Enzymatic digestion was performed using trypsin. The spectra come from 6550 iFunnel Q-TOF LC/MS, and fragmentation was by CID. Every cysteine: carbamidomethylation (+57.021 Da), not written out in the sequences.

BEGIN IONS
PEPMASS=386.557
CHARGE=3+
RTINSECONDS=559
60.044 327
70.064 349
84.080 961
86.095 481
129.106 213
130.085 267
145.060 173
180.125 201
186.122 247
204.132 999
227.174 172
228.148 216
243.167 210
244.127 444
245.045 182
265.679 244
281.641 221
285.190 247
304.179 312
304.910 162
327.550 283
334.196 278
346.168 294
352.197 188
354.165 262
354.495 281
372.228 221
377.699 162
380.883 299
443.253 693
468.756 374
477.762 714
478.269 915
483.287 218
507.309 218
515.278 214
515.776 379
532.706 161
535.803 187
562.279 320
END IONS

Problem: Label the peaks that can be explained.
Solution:
204.132  y2 +GK
562.279  y5 +DKD
281.641  y5++
443.253  y8++ +PLL
535.803  y10++ +GK
145.060  b2 +SG
483.287  b5 +KPL
477.762  b9++
130.085  y1-NH3
186.122  y2-H2O
352.197  b4-H2O
468.756  b9-H2O++
60.044  a1
380.883  parent-NH3+++
227.174  int(LL)
244.127  int(DK)
70.064  Imm-P
84.080  Imm-K-NH3
86.095  Imm-L/I

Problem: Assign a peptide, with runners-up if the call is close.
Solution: SGKPLLDKDGK
Estimated confidence: 0.99

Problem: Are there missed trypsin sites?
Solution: Missed after K8; count 1.